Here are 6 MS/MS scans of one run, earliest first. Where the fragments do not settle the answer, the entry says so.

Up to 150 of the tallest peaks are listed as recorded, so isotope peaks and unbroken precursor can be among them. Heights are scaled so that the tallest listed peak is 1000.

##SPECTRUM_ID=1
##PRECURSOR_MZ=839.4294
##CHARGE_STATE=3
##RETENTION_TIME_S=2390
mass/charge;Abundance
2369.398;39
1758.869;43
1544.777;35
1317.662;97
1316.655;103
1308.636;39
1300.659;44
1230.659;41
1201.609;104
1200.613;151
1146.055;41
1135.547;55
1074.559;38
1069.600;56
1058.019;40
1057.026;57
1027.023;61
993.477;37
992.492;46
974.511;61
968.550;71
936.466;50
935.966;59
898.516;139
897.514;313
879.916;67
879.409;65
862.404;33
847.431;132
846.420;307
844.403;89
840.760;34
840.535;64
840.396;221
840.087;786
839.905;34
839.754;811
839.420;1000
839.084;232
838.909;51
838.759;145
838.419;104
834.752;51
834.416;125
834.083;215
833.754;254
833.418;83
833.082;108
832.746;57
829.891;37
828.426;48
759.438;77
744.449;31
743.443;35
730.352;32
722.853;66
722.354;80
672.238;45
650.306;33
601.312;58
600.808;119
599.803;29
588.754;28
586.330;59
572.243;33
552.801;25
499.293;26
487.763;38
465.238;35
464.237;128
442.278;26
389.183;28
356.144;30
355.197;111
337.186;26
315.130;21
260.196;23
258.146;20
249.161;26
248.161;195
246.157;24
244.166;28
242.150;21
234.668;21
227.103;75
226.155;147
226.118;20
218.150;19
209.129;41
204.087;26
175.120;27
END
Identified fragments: 839.42 is precursor 3+ | 839.75 is precursor 3+ iso1 | 840.09 is precursor 3+ iso2 | 846.42 is y8 | 833.75 is precursor-NH3 3+ | 834.08 is precursor-NH3 3+ iso1 | 248.16 is y2 | 1200.61 is y11 | 226.16 is internal KP | 847.43 is y8 iso1 | 464.24 is y4 | 834.42 is precursor-NH3 3+ iso2 | 600.81 is y11 2+ | 355.20 is internal PEK | 1201.61 is y11 iso1 | 1316.66 is b11 | 1317.66 is b11 iso1 | 722.35 is y13 2+ | 759.44 is b6 | 227.10 is internal EP | 879.92 is y16 2+ iso1 | 722.85 is y13 2+ iso1 | 879.41 is y16 2+ | 1027.02 is b18 2+ | 974.51 is y9 | 935.97 is y17 2+ | 601.31 is y11 2+ iso1 | 834.75 is precursor-NH3 3+ iso3 | 936.47 is y17 2+ iso1 | 828.43 is y8-H2O | 992.49 is y18 2+ | 487.76 is y9 2+ | 465.24 is y4 iso1 | 650.31 is y6 | 356.14 is internal EPE | 337.19 is internal PEK-H2O | 249.16 is y2 iso1 | 315.13 is internal AQD | 242.15 is b2 | 258.15 is internal EK
Ranking:
* KP[Oxidation]YQLIAQDNEPEKPVADSETK, 50%
Neutral mass: 2515.266 Da

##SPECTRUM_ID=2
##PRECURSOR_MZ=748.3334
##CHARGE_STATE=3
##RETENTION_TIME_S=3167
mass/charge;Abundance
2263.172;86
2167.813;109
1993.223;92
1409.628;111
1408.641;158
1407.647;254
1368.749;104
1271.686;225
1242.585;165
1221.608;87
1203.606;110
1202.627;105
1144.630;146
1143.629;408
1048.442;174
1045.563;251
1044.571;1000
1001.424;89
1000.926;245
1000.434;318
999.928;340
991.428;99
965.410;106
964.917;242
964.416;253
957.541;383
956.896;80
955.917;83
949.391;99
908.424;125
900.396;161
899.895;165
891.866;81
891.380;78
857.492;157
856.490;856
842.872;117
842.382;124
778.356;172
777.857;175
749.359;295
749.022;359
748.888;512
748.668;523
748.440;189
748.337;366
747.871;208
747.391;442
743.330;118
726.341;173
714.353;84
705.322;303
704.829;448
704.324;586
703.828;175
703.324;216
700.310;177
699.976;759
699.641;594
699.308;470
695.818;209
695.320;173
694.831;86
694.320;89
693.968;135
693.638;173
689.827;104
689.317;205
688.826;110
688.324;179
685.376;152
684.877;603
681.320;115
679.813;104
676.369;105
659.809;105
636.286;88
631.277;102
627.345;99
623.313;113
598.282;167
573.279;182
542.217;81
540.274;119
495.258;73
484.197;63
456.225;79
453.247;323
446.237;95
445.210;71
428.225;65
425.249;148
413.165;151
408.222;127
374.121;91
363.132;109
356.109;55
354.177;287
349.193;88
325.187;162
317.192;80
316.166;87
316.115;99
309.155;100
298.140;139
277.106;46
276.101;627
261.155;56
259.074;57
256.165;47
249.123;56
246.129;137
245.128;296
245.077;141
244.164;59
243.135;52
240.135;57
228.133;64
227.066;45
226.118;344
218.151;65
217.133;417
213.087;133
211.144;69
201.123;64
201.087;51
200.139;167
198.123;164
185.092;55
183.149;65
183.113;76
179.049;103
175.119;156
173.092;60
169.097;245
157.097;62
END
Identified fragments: 699.98 is y18 3+ iso2 | 699.64 is y18 3+ iso1 | 704.32 is y12 2+ | 748.67 is precursor 3+ iso1 | 699.31 is y18 3+ | 704.83 is y12 2+ iso1 | 217.13 is a2 | 748.34 is precursor 3+ | 999.93 is y17 2+ | 1000.43 is y17 2+ iso1 | 245.13 is b2 | 1407.65 is y12 | 964.42 is y16 2+ | 964.92 is y16 2+ iso1 | 695.82 is y12-NH3 2+ | 700.31 is y18 3+ iso3 | 777.86 is y13 2+ | 1048.44 is b9 | 695.32 is y12-H2O 2+ | 778.36 is y13 2+ iso1 | 200.14 is y2-H2O | 598.28 is y10 2+ | 899.90 is y15 2+ | 900.40 is y15 2+ iso1 | 1408.64 is y12 iso1 | 413.17 is internal PAED | 298.14 is internal PAE | 908.42 is y7 | 842.38 is y14 2+ | 965.41 is y16 2+ iso2 | 991.43 is y17-NH3 2+ | 316.12 is internal AED | 374.12 is internal EDE | 694.32 is internal PDLSSH[Carbamidomethyl] | 349.19 is y3 | 316.17 is b3 | 955.92 is y16-NH3 2+ | 542.22 is b5-H2O | 891.38 is y7-NH3 | 445.21 is b4 | 218.15 is y2 | 201.12 is y2-NH3 | 356.11 is internal EDE-H2O
Ranking:
* FPAEDEFPDLSSH[Carbamidomethyl]NNHMAK, 35%
* FPAEDEFPDLSSHNNH[Carbamidomethyl]MAK, 35%
Neutral mass: 2241.978 Da

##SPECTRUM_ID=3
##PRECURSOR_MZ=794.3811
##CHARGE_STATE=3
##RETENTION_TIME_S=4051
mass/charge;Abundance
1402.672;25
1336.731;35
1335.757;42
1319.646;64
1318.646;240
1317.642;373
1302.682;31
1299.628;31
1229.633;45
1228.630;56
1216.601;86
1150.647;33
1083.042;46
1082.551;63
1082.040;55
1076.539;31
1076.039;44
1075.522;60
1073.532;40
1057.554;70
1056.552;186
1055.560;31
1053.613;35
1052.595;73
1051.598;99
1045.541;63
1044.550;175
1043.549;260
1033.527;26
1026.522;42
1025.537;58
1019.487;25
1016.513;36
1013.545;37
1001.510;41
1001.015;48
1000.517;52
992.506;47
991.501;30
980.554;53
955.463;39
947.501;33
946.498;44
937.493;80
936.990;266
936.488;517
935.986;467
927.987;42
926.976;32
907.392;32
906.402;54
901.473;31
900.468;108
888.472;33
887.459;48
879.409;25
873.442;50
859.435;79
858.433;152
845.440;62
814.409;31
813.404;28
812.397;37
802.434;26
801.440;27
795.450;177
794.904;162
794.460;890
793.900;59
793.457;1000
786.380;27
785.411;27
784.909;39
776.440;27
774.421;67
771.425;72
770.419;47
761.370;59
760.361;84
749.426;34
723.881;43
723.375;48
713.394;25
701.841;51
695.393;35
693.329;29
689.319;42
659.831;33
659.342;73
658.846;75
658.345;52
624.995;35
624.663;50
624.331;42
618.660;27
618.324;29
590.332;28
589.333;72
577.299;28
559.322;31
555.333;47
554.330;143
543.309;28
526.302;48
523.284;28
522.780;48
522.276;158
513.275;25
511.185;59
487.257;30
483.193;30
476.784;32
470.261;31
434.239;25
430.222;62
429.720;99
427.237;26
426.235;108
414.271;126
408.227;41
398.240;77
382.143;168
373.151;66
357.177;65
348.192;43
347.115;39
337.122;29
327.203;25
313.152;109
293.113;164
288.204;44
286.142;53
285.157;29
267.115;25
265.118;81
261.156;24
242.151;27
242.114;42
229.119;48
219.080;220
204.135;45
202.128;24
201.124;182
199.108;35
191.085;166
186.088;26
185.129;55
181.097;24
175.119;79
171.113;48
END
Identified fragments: 936.49 is y19 2+ iso1 | 935.99 is y19 2+ | 1317.64 is y13 | 936.99 is y19 2+ iso2 | 1318.65 is y13 iso1 | 219.08 is b2 | 382.14 is b3 | 191.09 is a2 | 858.43 is y8 | 554.33 is internal PGSALK | 313.15 is internal PGSA | 426.24 is internal PGSAL | 429.72 is y8 2+ | 937.49 is y19 2+ iso3 | 175.12 is y1 | 859.44 is y8 iso1 | 589.33 is y5 | 1319.65 is y13 iso2 | 1082.55 is y21 2+ iso1 | 430.22 is y8 2+ iso1 | 511.19 is b4 | 1082.04 is y21 2+ | 1000.52 is y20 2+ | 1001.02 is y20 2+ iso1 | 723.38 is y14 2+ | 887.46 is y18 2+ | 555.33 is internal PGSALK iso1 | 723.88 is y14 2+ iso1 | 242.11 is internal PGS | 1001.51 is y20 2+ iso2 | 1073.53 is y11 | 926.98 is y19-H2O 2+ | 1299.63 is y13-H2O | 483.19 is a4 | 991.50 is y20-H2O 2+ | 590.33 is y5 iso1 | 427.24 is internal PGSAL iso1
Ranking:
* SMYEPGSALKPFGGTPGDELATR, 99%
Chemical formula: C104H161N27O35S; Precursor mass error: -6.5 ppm; Neutral mass: 2380.121 Da; Cleavage: one end was not made by the enzyme; Residues the ladder does not order: S1-M2, G6-L9, P11-F12, G13-T15, P16-D18, E19-T22

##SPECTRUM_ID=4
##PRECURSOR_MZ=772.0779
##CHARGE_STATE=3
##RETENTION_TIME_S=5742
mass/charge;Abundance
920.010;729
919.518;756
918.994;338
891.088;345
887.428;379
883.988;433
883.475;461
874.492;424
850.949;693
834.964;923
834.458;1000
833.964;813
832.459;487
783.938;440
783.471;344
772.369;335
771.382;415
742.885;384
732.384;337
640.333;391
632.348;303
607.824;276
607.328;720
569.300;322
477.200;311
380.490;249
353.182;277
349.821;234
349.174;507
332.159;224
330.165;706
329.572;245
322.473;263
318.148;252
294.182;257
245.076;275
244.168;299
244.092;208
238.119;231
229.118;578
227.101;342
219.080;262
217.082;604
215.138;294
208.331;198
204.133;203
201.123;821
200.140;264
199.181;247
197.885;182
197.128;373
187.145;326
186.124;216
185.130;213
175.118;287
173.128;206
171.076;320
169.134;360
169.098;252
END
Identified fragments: 834.46 is y16 2+ | 834.96 is y16 2+ iso1 | 919.52 is y18 2+ | 330.17 is b3 | 217.08 is b2 | 349.17 is y3 | 783.94 is y15 2+ | 883.99 is y17 2+ | 477.20 is b4 | 318.15 is internal M[Oxidation]AV
Ranking:
* TDLM[Oxidation]AVTLAQSLAHN[Deamidated]VGIISDK, 40%
* TDLM[Oxidation]AVTLAQ[Deamidated]SLAHNVGIISDK, 25%
* TDLM[Oxidation]AVTLAQSLAHNVGIISDK with an M+1 precursor, 10%
Neutral mass: 2313.212 Da

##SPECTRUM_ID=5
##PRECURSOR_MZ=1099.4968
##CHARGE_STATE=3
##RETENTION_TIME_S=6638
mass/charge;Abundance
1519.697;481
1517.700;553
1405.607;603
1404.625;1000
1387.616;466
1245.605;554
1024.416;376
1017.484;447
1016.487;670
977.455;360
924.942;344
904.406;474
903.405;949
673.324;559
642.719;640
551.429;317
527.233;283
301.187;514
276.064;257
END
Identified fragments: 1404.63 is b13 | 903.41 is y8 | 1016.49 is y9 | 1517.70 is y13 | 301.19 is y3 | 904.41 is y8 iso1 | 1017.48 is y9 iso1 | 276.06 is internal C[Carbamidomethyl]D
Ranking:
* ATDGSLQSEDWTLNMEIC[Carbamidomethyl]DIINETEEGPK with an M+1 precursor, 50%
* ATDGSLQSEDWTLN[Deamidated]MEIC[Carbamidomethyl]DIINETEEGPK, 5%
Neutral mass: 3295.469 Da (M+1 peak)

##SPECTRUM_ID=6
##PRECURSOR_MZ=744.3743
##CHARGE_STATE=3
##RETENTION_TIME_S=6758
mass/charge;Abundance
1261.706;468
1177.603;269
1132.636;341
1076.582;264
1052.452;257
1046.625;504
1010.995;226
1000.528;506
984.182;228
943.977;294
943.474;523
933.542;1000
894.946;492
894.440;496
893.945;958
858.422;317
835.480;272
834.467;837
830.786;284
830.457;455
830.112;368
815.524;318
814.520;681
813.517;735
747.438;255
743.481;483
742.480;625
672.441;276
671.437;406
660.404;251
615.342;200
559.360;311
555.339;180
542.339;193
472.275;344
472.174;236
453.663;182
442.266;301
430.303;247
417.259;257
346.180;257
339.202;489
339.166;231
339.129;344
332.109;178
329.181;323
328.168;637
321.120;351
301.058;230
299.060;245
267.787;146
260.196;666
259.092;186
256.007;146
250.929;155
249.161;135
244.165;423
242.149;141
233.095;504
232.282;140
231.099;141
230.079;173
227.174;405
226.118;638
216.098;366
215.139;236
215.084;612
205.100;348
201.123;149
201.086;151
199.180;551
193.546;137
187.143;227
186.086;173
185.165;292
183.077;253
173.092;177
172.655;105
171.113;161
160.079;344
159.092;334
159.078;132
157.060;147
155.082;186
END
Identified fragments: 893.95 is y17 2+ | 813.52 is y8 | 814.52 is y8 iso1 | 260.20 is y2 | 328.17 is b3-H2O | 742.48 is y7 | 215.08 is b2-H2O | 943.47 is y18 2+ | 233.10 is b2 | 894.44 is y17 2+ iso1 | 894.95 is y17 2+ iso2 | 743.48 is y7 iso1 | 671.44 is y6 | 205.10 is a2 | 815.52 is y8 iso2 | 858.42 is y16 2+ | 943.98 is y18 2+ iso1 | 672.44 is y6 iso1 | 346.18 is b3 | 430.30 is y4 | 187.14 is y3 2+
Ranking:
* MTLVASEDYGDTLAAIQGLLK and a sodium ion in place of a proton (+21.982 Da), position not fixed by the fragments, 90%
Neutral mass: 2230.101 Da

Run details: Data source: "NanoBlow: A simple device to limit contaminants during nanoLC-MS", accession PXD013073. Sample organism: Mus musculus. The study tests a simple gas-curtain device (NanoBlow) that keeps contaminant ions out of the mass spectrometer inlet during nanoLC-MS. A mouse brain tryptic digest was injected repeatedly at two peptide loads to follow contaminant build-up and peptide identifications over many injections. Recorded for this sample: material: brain tryptic digest; dose: 100 ng peptide injected. Proteins were proteolysed with trypsin. The peptide ions were fragmented by HCD; the mass spectrometer was Q Exactive.